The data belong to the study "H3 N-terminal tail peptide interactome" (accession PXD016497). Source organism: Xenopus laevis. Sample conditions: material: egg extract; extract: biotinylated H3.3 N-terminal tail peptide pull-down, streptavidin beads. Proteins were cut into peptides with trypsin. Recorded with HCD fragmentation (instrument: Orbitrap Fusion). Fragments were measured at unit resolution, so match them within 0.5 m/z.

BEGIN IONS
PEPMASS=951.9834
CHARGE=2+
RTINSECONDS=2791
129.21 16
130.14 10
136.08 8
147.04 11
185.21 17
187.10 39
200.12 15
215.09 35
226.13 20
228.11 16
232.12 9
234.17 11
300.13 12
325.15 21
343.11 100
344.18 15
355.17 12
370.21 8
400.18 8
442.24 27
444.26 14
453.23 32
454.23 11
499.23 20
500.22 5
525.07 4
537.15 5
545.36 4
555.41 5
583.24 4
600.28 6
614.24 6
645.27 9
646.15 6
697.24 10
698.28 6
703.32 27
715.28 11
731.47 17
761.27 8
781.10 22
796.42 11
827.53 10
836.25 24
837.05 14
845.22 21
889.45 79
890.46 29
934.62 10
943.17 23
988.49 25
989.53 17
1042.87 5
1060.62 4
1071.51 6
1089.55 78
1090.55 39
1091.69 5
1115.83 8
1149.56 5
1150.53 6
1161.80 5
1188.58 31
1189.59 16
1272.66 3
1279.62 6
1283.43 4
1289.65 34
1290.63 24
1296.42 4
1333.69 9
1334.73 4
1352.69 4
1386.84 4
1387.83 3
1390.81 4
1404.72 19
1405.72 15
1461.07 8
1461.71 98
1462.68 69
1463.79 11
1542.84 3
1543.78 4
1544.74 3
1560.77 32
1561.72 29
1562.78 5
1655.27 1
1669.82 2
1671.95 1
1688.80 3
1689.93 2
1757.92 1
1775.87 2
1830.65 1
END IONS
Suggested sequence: DVQVGDTVTVGECRPLSK
Match probability: 99%
PTMs: none | Chemical formula: C79H135N23O29S | Calculated monoisotopic mass: 1901.9517 Da | Cleavages seen: 14 of 17
Fragment assignments: {"y1": 147.04, "a2": 187.10, "b2": 215.09, "y2": 234.17, "b3-H2O": 325.15, "b3": 343.11, "b4": 442.24, "y4": 444.26, "b5": 499.23, "b5 isotope": 500.22, "y10 2+": 545.36, "y5-NH3": 583.24, "y5": 600.28, "b6": 614.24, "y12 2+": 645.27, "b7-H2O": 697.24, "y6": 703.32, "b7": 715.28, "y14 2+": 731.47, "y15 2+": 781.10, "b8-H2O": 796.42, "y16 2+": 845.22, "y8": 889.45, "y8 isotope": 890.46, "precursor-H2O 2+": 943.17, "y9": 988.49, "y9 isotope": 989.53, "y10": 1089.55, "y10 isotope": 1090.55, "y11": 1188.58, "y11 isotope": 1189.59, "y12-NH3": 1272.66, "y12": 1289.65, "y12 isotope": 1290.63, "y13": 1404.72, "y13 isotope": 1405.72, "y14": 1461.71, "y14 isotope": 1462.68, "y15-H2O": 1542.84, "y15-NH3": 1543.78, "y15-NH3 isotope": 1544.74, "y15": 1560.77, "y15 isotope": 1561.72, "b16": 1669.82, "y16": 1688.80, "y16 isotope": 1689.93}